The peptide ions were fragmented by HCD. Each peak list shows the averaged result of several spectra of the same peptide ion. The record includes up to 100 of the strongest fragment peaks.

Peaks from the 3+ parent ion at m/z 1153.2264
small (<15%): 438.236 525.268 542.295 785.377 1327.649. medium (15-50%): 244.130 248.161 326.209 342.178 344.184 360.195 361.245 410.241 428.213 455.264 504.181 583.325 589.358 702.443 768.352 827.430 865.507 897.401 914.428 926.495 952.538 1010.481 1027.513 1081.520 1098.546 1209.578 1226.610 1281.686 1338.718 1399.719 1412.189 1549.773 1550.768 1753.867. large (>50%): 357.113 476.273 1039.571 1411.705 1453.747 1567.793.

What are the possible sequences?
GGLNLSNEELAQTFTEWNN[Deamidated]GELSSYLIDITK
P(correct): 98%
Alternative assignments: none found

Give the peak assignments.
m/z 476.273: y4+
m/z 1039.571: y9+
m/z 1453.747: y13+
m/z 1567.793: y14+
m/z 248.161: y2+
m/z 1338.718: y12+
m/z 952.538: y8+
m/z 589.358: y5+
m/z 702.443: y6+
m/z 455.264: b5+
m/z 1753.867: y15+
m/z 1550.768: y14-NH3+
m/z 865.507: y7+
m/z 1098.546: b11+
m/z 1281.686: y11+
m/z 361.245: y3+
m/z 1027.513: b10+
m/z 1226.610: b12+
m/z 914.428: b9+
m/z 342.178: b4+
m/z 897.401: b9-NH3+
m/z 1010.481: b10-NH3+
m/z 1549.773: y14-H2O+
m/z 1081.520: b11-NH3+
m/z 768.352: b8-NH3+
m/z 1209.578: b12-NH3+
m/z 1327.649: b13+
m/z 438.236: b5-NH3+
m/z 785.377: b8+
m/z 542.295: b6+
m/z 525.268: b6-NH3+

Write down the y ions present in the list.
y2, y3, y4, y5, y6, y7, y8, y9, y11, y12, y13, y14 and y15.